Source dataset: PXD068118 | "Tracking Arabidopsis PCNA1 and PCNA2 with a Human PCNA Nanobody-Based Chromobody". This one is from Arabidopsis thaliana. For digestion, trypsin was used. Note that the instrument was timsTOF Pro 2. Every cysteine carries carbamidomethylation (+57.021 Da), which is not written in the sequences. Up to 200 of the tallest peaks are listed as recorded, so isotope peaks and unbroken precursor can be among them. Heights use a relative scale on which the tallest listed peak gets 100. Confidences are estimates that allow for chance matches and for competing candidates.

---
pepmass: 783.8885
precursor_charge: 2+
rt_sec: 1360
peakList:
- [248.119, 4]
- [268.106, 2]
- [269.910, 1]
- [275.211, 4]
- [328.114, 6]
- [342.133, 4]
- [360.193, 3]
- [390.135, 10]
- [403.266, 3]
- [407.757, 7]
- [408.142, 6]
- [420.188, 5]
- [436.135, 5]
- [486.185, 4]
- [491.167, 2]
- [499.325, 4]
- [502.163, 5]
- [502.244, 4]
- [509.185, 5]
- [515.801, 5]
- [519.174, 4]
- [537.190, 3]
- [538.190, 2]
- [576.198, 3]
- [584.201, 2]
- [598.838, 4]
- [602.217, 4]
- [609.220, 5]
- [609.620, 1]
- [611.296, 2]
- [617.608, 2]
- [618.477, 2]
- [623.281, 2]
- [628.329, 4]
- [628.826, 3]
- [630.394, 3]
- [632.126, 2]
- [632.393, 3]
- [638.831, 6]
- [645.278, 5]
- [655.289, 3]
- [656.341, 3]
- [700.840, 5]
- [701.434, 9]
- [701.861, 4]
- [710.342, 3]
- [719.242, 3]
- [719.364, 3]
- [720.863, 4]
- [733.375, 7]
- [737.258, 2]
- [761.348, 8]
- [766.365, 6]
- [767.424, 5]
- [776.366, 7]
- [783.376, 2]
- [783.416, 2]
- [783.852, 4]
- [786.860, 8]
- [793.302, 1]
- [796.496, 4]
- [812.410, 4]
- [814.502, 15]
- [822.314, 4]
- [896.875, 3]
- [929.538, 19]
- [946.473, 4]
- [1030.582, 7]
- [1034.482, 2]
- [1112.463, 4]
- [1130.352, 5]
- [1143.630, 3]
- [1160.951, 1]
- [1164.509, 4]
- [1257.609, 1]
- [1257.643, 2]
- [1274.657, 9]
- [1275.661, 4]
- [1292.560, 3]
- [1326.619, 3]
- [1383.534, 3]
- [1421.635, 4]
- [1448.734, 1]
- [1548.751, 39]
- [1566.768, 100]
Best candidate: EYDETDLANIQKK, almost certain, 99%
Calculated mass: 1565.7573 Da
Precursor mass error: +3.3 ppm
Backbone bonds with an ion: 10 of 12
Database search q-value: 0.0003
From protein: F9L1.21 protein (At1g15270, Q9XI42)
Protein's organism: Arabidopsis thaliana
Order not fixed by the main ion series: N9-I10
What each peak is: y2 275.211, y3 403.266, y5 630.394, y6 701.434, y7 814.502, y7++ 407.757, y8 929.538, y9 1030.582, y9++ 515.801, y11 1274.657, y12++ 719.364, b3 408.142, b4 537.190, b10 1164.509, b11 1292.560, y4-NH3 499.325, y11-NH3 1257.643, b3-H2O 390.135, b4-H2O 519.174, a4 509.185, p 1566.768, b4 isotope 538.190, y11 isotope 1275.661